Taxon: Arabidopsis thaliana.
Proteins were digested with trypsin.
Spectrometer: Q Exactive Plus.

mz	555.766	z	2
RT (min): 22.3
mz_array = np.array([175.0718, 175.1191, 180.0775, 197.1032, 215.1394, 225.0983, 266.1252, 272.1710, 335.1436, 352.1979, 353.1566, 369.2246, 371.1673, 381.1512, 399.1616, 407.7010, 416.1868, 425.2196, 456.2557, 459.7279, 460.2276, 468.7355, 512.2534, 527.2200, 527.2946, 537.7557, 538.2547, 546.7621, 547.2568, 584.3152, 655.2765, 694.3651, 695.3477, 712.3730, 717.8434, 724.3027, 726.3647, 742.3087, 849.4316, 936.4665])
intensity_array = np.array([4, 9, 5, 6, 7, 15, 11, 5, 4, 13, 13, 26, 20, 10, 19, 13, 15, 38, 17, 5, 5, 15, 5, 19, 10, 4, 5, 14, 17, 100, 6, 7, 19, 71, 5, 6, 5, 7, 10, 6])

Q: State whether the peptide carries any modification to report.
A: No modification to report.

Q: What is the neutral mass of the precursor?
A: It comes to 1109.517 Da, via (m/z − 1.00728) × 2.

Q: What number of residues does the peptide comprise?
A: It has 11 residues.

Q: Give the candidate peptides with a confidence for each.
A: SSSHQGASPPR - 99%

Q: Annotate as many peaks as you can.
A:
m/z 175.0718: b2
m/z 175.1191: y1
m/z 197.1032: int. SH-CO
m/z 225.0983: int. SH
m/z 266.1252: int. HQ
m/z 272.1710: y2
m/z 335.1436: int. SHQ-H2O
m/z 352.1979: y3-NH3
m/z 353.1566: int. SHQ
m/z 369.2246: y3
m/z 371.1673: a4
m/z 381.1512: b4-H2O
m/z 399.1616: b4
m/z 425.2196: y8++
m/z 456.2557: y4
m/z 459.7279: y9-H2O++
m/z 460.2276: y9-H2O++ iso1
m/z 468.7355: y9++
m/z 512.2534: y10++
m/z 527.2200: b5
m/z 527.2946: y5
m/z 546.7621: p-H2O++
m/z 547.2568: p-NH3++
m/z 584.3152: y6
m/z 655.2765: b7
m/z 694.3651: y7-H2O
m/z 695.3477: y7-NH3
m/z 712.3730: y7
m/z 724.3027: b8-H2O
m/z 742.3087: b8
m/z 849.4316: y8
m/z 936.4665: y9